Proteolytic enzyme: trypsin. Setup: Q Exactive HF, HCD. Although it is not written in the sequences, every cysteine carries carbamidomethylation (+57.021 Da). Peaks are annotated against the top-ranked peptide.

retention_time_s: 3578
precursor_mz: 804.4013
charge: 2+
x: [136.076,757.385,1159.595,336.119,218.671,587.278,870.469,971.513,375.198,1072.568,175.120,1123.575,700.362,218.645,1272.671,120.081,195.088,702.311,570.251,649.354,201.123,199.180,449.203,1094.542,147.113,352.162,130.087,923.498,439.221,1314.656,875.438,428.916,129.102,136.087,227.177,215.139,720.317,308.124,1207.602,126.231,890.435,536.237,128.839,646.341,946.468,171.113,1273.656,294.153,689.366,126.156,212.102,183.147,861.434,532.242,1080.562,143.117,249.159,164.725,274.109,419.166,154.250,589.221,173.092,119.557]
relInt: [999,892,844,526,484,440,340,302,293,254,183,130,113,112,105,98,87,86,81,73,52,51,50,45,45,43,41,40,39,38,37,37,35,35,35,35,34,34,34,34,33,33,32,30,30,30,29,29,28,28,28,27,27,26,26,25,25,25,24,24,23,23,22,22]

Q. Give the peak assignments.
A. 175.120 y1, 375.198 y3, 587.278 y5, 700.362 y6, 757.385 y7, 870.469 y8, 971.513 y9, 1072.568 y10, 1159.595 y11, 1272.671 y12, 336.119 b3, 449.203 b4, 536.237 b5, 570.251 y5-17, 720.317 b7-18, 308.124 a3, 143.117 internal-IG-28, 171.113 internal-IG, 201.123 internal-IS, 215.139 internal-TI, 136.076 immonium Y

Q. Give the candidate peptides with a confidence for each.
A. DGYISTTIGLPDAER, 0.99